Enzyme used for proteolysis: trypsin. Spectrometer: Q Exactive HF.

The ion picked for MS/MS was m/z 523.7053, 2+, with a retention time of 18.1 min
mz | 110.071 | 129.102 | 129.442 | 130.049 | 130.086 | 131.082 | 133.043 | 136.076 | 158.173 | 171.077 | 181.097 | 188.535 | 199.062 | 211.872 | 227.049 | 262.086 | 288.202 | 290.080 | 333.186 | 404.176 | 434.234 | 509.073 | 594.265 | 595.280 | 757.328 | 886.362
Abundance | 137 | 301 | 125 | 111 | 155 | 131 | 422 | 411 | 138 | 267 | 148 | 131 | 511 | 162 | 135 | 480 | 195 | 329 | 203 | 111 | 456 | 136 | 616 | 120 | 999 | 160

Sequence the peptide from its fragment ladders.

Neutral mass 1045.396 Da (precursor m/z 523.7053, 2+).

y ions: C-terminus first, starting mass water plus a proton (19.018):
y 333.186: +314.168 = a gap, perhaps K + W
y 434.234: +101.048 = T
y 594.265: +160.031 = C(+57.02)
y 757.328: +163.063 = Y
y 886.362: +129.034 = E
Between the last y ion and the whole peptide (MH+): 160.04 = C(+57.02)

From these steps alone: C[+57.0215]EYC[+57.0215]T[314.168 Da].

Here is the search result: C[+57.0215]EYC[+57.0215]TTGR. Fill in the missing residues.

314.168 Da is TGR, whose residues add up to 314.170.
Whole peptide: calculated 1045.396 Da, measured 1045.396.

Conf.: 0.99
What each peak is: [(133.043, "a1"), (136.076, "imm. Y"), (262.086, "a2"), (290.080, "b2"), (333.186, "y3"), (434.234, "y4"), (594.265, "y5"), (757.328, "y6"), (886.362, "y7")]